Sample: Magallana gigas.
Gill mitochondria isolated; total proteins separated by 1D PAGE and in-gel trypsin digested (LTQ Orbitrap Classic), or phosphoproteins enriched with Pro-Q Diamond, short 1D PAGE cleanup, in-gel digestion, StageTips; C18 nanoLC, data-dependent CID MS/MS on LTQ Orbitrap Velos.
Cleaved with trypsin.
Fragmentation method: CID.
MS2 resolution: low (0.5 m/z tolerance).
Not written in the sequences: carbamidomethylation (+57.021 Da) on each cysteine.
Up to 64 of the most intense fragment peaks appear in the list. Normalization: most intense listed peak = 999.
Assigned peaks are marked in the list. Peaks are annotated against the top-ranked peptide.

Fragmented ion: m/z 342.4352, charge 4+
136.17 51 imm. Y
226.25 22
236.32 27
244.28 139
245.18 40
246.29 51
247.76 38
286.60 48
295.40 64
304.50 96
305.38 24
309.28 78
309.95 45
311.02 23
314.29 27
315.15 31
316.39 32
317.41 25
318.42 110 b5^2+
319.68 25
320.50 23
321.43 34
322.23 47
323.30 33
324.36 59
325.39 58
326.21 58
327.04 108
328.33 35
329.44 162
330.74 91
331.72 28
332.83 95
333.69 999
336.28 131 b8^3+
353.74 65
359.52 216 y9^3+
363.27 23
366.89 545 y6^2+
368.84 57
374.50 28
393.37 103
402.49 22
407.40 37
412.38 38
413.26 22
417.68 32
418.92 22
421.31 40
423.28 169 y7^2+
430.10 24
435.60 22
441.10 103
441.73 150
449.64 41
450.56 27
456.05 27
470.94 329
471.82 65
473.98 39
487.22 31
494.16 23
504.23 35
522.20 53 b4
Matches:
  KYETLNKEDVK, probability 98%
Modifications: none; Formula: C60H99N15O21; Monoisotopic mass: 1365.7140 Da; Mass error: -1.7 ppm; Backbone bonds with an ion: 4 of 10; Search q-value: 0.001